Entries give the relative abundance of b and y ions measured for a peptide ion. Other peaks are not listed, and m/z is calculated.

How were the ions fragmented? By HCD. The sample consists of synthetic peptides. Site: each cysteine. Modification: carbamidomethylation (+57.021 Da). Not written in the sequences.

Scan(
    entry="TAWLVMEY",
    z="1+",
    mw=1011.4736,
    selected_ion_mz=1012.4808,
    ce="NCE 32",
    x=[173.092, 311.124, 359.171, 442.164, 472.255, 571.324, 702.364],
    height=[70, 30, 999, 40, 569, 170, 30],
    label=["b2", "y2", "b3", "y3", "b4", "b5", "b6"]
)

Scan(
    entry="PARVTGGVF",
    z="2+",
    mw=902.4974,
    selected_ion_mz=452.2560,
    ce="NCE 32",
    x=[166.086, 265.155, 320.182, 325.198, 424.267, 525.314, 582.336, 639.357, 735.415, 738.426, 806.452],
    height=[759, 40, 60, 40, 20, 30, 40, 999, 10, 410, 30],
    label=["y1", "y2", "b7++", "b3", "b4", "b5", "b6", "b7", "y7", "b8", "y8"]
)

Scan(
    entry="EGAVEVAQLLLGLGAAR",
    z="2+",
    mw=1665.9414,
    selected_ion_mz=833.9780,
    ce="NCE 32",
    x=[175.119, 187.071, 246.156, 258.108, 357.177, 374.215, 486.219, 487.299, 544.320, 585.288, 657.404, 770.488, 883.572, 1011.631, 1082.668, 1181.736, 1293.741, 1310.779],
    height=[476, 190, 107, 547, 357, 274, 345, 107, 999, 107, 571, 725, 535, 250, 642, 345, 119, 369],
    label=["y1", "b2", "y2", "b3", "b4", "y4", "b5", "y5", "y6", "b6", "y7", "y8", "y9", "y10", "y11", "y12", "b13", "y13"]
)